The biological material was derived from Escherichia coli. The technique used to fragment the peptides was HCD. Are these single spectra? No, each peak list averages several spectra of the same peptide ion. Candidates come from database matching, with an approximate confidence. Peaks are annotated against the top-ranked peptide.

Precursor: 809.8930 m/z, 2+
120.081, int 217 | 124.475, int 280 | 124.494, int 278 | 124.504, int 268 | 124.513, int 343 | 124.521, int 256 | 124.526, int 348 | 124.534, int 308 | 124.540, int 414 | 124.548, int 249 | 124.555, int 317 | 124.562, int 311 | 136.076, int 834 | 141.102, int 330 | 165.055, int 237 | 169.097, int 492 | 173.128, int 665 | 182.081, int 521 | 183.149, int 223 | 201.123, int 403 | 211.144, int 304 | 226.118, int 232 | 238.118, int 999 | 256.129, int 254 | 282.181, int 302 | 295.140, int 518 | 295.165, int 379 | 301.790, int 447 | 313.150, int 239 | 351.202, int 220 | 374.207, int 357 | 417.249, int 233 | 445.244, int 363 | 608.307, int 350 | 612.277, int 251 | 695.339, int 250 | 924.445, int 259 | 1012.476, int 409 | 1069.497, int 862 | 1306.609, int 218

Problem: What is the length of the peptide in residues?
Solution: 15 residues.

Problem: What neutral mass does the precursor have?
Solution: The neutral mass is 1617.771 Da, from (m/z − 1.00728) × 2.

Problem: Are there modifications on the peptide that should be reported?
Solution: The answer is no.

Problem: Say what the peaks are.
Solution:
y1: 182.081
y2: 295.165
y9: 924.445
b2: 169.097
b3: 282.181
b4: 445.244
b5: 608.307
b6: 695.339
b9: 1012.476
b10: 1069.497
b13-H2O: 1306.609
a2: 141.102
a4: 417.249
int. GPA: 226.118
int. PAS-H2O: 238.118
int. PAS: 256.129
int. GPAS: 313.150
int. PLY: 374.207
imm(Y): 136.076

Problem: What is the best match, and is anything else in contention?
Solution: APLYYSPGYGPASLY, near certain, 99%

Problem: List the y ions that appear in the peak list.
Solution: y1, y2 and y9.

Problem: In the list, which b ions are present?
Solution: b2, b3, b4, b5, b6, b9 and b10.

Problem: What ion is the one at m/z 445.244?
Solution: m/z 445.244 is assigned as b4, that is, the first 4 residues (APLY), charge 1+.